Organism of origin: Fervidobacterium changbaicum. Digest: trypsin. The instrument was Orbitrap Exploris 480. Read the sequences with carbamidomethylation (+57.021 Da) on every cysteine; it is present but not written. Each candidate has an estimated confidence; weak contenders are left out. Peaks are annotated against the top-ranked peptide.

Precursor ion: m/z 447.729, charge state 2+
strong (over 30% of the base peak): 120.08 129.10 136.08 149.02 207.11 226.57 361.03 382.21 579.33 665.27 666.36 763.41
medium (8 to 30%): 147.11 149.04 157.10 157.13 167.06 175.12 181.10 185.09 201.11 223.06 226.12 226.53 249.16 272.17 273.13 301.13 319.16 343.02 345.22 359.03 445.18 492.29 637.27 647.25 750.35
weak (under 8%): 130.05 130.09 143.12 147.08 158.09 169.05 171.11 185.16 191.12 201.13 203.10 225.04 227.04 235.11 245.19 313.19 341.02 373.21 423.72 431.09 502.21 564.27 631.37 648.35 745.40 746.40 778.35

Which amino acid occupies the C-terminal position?
R (arginine).

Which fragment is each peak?
120.08 [imm(F)]; 158.09 [y1-NH3]; 175.12 [y1]; 201.11 [a2]; 345.22 [y3]; 373.21 [y7-H2O(2+)]; 382.21 [y7(2+)]; 492.29 [y4]; 579.33 [y5]; 648.35 [y6-H2O]; 666.36 [y6]; 745.40 [y7-H2O]; 763.41 [y7]

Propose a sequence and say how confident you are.
MPSSFGIR
Certainty: secure, 99%
Other candidates: none

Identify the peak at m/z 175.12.
m/z 175.12 is identified as y1, representing the last residue (R), charge 1+.

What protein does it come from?
RND transporter (CBS1_00335, A0ABX5QPI9), residues 347 to 354.